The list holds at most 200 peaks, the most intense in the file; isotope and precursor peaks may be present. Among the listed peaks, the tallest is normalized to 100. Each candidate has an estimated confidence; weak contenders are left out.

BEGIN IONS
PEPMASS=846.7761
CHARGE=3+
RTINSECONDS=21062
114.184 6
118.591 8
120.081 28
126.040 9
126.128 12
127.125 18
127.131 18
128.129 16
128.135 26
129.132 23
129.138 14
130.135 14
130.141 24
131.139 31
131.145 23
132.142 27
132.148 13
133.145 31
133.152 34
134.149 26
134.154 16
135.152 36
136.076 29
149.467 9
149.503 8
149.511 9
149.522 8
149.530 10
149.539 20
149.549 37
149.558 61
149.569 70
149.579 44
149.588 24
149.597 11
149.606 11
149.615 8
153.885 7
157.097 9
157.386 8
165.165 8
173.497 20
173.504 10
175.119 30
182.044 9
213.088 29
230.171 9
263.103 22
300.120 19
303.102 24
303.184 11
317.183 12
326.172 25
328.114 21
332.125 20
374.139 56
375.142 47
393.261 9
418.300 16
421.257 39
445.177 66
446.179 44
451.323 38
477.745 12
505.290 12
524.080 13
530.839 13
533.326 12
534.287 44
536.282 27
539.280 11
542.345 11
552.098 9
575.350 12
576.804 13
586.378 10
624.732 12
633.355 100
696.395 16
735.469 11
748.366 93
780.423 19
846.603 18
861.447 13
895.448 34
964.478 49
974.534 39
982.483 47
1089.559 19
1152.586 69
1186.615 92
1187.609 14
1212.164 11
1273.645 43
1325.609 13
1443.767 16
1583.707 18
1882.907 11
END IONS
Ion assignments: 175.119 y1 +R, 421.257 y3 +FV, 536.282 y4 +D, 748.366 y6 +PD, 861.447 y7 +L, 974.534 y8 +L, 1089.559 y9 +D, 1186.615 y10 +P, 1273.645 y11 +S, 534.287 b2 +[TMTpro]-ND, 633.355 b3 +V, 780.423 b4 +F, 895.448 b5 +D, 982.483 b6 +S, 1152.586 b8 +LG, 964.478 b6-18, 213.088 internal PD, 263.103 internal FD, 300.120 internal SPD, 326.172 internal PDL, 328.114 internal PDD, 120.081 imm. F, 126.128 tag reporter, 127.125 tag reporter, 127.131 tag reporter, 128.129 tag reporter, 128.135 tag reporter, 129.132 tag reporter, 129.138 tag reporter, 130.135 tag reporter, 130.141 tag reporter, 131.139 tag reporter, 131.145 tag reporter, 132.142 tag reporter, 132.148 tag reporter, 133.145 tag reporter, 133.152 tag reporter, 134.149 tag reporter, 134.154 tag reporter, 135.152 tag reporter, 1187.609 y10 isotope
Shortlist:
1. [TMTpro]-NDVFDSLGISPDLLPDDFVR	0.99
Modifications: a TMTpro tag on the N-terminus | Theoretical neutral mass: 2537.2974 Da | Share of listed intensity explained: 55% | Organism: Mus musculus | Neutral mass: 2537.306 Da

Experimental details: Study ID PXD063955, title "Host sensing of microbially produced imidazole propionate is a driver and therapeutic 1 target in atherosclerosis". The sample originates from Mus musculus. Cleaved with trypsin. Mass spectrometer Orbitrap Fusion, fragmentation HCD.